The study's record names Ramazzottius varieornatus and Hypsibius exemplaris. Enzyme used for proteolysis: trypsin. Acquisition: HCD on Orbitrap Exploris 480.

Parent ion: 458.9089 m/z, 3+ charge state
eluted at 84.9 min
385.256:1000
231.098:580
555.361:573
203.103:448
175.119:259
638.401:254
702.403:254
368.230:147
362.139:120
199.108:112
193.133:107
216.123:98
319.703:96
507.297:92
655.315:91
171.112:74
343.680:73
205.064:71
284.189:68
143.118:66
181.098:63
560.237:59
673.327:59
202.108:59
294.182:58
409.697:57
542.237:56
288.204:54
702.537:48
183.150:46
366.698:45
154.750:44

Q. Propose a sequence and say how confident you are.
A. TEMPTIM(+15.99)GIPIR - very high, 99%

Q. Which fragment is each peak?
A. y1 +R (175.119); y2 +I (288.204); y3 +P (385.256); y3^2 (193.133); y5 +GI (555.361); y6 +M(+15.99) (702.403); y9^2 +PTI (507.297); b2 +TE (231.098); b3 +M (362.139); b5 +PT (560.237); b6 +I (673.327); y3-NH3 (368.230); y6-CH4SO (638.401); b5-H2O (542.237); b6-H2O (655.315); a2 (203.103); internal GI-CO (143.118); internal GI (171.112); internal PT-H2O (181.098); internal PT (199.108); internal M(+15.99)G (205.064)

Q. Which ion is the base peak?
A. Peak at m/z 385.256, assigned y3: the last 3 residues (PIR), charge 1+.

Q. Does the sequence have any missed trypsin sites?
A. No, none.

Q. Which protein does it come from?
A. Vitellogenin (RvY_01073-1, A0A1D1UL42, Ramazzottius varieornatus), residues 959 to 970.

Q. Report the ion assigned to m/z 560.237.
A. The peak at m/z 560.237 is assigned to b5, which represents the first 5 residues (TEMPT), charge 1+.